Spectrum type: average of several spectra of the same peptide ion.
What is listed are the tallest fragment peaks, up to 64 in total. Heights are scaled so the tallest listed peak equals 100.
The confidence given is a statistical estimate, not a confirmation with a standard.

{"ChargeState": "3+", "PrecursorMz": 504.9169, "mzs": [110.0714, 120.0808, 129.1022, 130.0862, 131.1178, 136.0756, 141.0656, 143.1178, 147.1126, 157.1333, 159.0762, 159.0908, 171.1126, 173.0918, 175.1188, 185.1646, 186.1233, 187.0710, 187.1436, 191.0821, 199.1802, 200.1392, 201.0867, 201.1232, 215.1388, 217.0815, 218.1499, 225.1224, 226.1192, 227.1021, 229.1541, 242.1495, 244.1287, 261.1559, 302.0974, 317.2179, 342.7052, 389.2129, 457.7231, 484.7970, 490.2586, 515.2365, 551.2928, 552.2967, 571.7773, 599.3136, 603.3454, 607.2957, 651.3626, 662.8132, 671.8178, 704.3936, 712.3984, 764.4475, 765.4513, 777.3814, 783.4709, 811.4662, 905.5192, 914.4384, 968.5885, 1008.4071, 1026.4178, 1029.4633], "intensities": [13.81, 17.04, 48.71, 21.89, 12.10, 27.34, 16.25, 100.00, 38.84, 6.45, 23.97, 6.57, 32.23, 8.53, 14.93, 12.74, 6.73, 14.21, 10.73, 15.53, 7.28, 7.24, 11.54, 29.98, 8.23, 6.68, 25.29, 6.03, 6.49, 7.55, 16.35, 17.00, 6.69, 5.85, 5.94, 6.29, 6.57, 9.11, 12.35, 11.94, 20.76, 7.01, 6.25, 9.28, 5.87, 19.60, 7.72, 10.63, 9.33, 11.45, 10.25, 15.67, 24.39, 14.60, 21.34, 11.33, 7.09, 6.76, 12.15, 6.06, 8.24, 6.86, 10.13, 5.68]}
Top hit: AVEALDHCVEEVAK - very strong, 99%
Modifications: none | Calculated mass: 1511.7290 Da | Taxon: Escherichia coli | Residues whose order the peaks leave open: A1-V2, C8-E11
Marked peaks:
imm H	110.0714
y1-18	129.1022
y1-17	130.0862
a2	143.1178
y1	147.1126
b2	171.1126
y2-18	200.1392
y2-17	201.1232
y2	218.1499
y3	317.2179
y8^2+	457.7231
y9^2+	515.2365
y10^2+	571.7773
y11^2+	607.2957
y12-18^2+	662.8132
y12^2+	671.8178
y7	777.3814
y8	914.4384
y9	1029.4633

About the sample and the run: The sample was taken from Escherichia coli. Acquired with HCD fragmentation.